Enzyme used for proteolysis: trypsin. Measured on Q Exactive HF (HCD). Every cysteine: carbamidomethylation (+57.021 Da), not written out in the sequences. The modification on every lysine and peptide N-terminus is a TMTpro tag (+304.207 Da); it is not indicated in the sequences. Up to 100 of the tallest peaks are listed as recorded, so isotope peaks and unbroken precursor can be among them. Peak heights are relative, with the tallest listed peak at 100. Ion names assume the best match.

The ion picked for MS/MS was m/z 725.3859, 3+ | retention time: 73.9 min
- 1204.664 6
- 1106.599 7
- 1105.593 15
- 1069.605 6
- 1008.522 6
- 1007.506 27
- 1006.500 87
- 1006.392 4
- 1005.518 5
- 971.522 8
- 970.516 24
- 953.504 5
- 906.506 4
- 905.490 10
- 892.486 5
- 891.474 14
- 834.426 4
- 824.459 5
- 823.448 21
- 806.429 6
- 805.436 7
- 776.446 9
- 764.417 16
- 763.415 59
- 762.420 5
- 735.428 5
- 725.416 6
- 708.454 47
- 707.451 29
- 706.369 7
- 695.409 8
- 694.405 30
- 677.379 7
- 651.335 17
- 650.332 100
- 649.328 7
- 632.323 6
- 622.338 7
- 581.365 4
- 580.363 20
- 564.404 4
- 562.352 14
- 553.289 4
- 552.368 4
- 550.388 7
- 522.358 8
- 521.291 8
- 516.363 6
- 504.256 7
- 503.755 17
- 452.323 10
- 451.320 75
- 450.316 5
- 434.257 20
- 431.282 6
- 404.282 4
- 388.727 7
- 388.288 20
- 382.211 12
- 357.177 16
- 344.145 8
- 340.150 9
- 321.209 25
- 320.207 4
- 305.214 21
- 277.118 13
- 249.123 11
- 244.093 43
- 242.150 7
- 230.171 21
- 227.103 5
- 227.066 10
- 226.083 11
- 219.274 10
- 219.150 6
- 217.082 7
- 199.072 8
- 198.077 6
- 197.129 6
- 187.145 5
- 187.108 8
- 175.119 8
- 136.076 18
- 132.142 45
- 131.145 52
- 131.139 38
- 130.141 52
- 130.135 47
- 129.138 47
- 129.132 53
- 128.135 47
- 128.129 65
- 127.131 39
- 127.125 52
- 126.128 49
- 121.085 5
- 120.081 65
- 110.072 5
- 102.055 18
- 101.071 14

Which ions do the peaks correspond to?
101.071: imm. Q; 102.055: imm. E; 120.081: imm. F; 121.085: imm. F M+1; 126.128: reporter ion; 127.125: reporter ion; 127.131: reporter ion; 128.129: reporter ion; 128.135: reporter ion; 129.132: reporter ion; 129.138: reporter ion; 130.135: reporter ion; 130.141: reporter ion; 131.139: reporter ion; 131.145: reporter ion; 132.142: reporter ion; 199.072: internal SE-H2O; 217.082: internal SE; 242.150: internal LQ; 244.093: internal QD; 249.123: internal FE-CO; 277.118: internal FE; 305.214: tag ion; 357.177: internal LQD; 434.257: b1; 451.320: y1; 452.323: y1 M+1; 521.291: b2; 562.352: y2-H2O; 580.363: y2; 581.365: y2 M+1; 622.338: a3; 632.323: b3-H2O; 650.332: b3; 651.335: b3 M+1; 677.379: y3-NH3; 694.405: y3; 695.409: y3 M+1; 706.369: y9²⁺; 763.415: b4; 764.417: b4 M+1; 805.436: y4-H2O; 823.448: y4; 891.474: b5; 970.516: y5; 971.522: y5 M+1; 1006.500: b6; 1007.506: b6 M+1

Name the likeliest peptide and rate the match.
#1 ESELQDVVFENEK | 99%

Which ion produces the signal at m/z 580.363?
The peak at m/z 580.363 is assigned to y2, which represents the last 2 residues (EK), charge 1+.

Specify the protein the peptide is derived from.
WEB family protein At4g27595, chloroplastic (At4g27595, F4JJP1), residues 897 to 909; it is shared, with other genes numbering 3.

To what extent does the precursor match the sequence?
With a calculated m/z of 725.3873, the error comes to -1.9 ppm.